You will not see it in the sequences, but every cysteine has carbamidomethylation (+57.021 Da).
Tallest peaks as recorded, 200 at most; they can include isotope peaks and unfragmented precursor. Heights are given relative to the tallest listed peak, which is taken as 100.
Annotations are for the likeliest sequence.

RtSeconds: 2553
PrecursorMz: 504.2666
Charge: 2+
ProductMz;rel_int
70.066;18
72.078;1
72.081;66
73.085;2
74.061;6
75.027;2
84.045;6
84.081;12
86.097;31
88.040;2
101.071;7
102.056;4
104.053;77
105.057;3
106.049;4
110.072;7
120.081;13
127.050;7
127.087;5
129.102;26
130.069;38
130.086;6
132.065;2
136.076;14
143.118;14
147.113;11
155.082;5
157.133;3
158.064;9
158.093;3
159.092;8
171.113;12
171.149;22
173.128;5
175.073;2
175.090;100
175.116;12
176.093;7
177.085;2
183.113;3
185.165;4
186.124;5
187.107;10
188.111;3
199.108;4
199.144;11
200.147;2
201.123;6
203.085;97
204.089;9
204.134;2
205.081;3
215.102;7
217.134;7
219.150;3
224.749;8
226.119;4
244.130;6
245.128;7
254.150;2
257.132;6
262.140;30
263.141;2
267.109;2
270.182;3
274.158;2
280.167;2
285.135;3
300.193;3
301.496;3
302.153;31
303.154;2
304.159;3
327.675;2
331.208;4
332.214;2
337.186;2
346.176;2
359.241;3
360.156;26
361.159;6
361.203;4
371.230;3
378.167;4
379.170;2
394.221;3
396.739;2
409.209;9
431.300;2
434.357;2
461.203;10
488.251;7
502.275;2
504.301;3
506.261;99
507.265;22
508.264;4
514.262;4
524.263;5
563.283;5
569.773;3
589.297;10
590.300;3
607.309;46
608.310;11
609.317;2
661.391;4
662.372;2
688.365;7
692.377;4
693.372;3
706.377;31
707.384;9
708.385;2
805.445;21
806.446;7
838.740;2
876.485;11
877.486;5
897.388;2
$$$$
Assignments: 175.090 a2, 506.261 y4, 203.085 b2, 104.053 M immonium, 72.081 V immonium, 607.309 y5, 706.377 y6, 302.153 b3, 262.140 y2, 360.156 int. PFD, 129.102 y1-18, 507.265 y4 iso1, 171.149 int. VV-28, 805.445 y7, 70.066 P immonium, 143.118 int. AV-28, 120.081 F immonium, 84.081 K-17 immonium, 171.113 int. AV, 199.144 int. VV, 876.485 y8, 608.310 y5 iso1, 147.113 y1, 461.203 int. TPFD, 589.297 y5-18, 409.209 y3, 707.384 y6 iso1, 204.089 b2 iso1, 176.093 a2 iso1, 806.446 y7 iso1, 488.251 y4-18, 217.134 int. PF-28, 688.365 y6-18, 245.128 int. PF, 74.061 T immonium, 201.123 int. VT, 361.159 int. PFD iso1, 130.086 y1-17, 244.130 y2-18, 877.486 y8 iso1, 173.128 int. VT-28, 508.264 y4 iso2, 199.108 int. TP, 105.057 M immonium iso1, 270.182 int. AVV, 394.221 y7-18^2, 590.300 y5-18 iso1, 300.193 int. VVT, 371.230 int. AVVT, 304.159 y5^2, 183.113 int. VT-18, 609.317 y5 iso2, 346.176 int. TPF, 303.154 b3 iso1, 88.040 D immonium, 708.385 y6 iso2, 73.085 V immonium iso1, 502.275 b5, 263.141 y2 iso1, 274.158 a3, 200.147 int. VV iso1
Candidates:
1. MAVVTPFDK, probability 0.99
Modified residues: none
Elemental formula: C46H74N10O13S
Precursor error: +2.9 ppm
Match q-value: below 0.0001
Protein match: Ribosome-recycling factor (frr, A0ABY6IET0)
Order taken from the database: none

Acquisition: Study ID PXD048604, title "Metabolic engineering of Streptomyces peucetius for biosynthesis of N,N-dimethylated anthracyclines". Taxon: Streptomyces peucetius subsp. caesius. The digesting enzyme was trypsin. Instrument: Q Exactive HF (fragmentation by HCD).